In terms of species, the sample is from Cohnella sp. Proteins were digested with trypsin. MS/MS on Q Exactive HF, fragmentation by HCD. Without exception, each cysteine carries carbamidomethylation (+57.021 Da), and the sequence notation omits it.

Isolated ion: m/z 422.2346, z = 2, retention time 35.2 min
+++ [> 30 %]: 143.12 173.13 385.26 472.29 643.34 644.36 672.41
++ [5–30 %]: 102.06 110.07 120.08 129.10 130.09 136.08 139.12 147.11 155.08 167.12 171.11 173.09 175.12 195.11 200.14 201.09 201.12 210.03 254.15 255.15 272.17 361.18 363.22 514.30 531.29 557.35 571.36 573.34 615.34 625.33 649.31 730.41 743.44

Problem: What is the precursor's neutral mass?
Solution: Result 842.455 Da; calc: (m/z − 1.00728) × 2.

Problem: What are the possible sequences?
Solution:
- SLEEPIR 0.90

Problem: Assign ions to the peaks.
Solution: {"immonium E": 102.06, "a2+": 173.13, "y1+": 175.12, "b2+": 201.12, "y3+": 385.26, "y4+": 514.30, "y5-H2O+": 625.33, "y5+": 643.34}

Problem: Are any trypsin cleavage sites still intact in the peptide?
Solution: Zero.

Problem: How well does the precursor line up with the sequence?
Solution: Against the calculated m/z of 422.2322, the error is +5.8 ppm.

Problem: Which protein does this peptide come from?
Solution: Chaperonin GroEL (groL, A0ABT6TC91, Cohnella hashimotonis), residues 443 to 449; the same sequence is also encoded elsewhere (other genes: 1).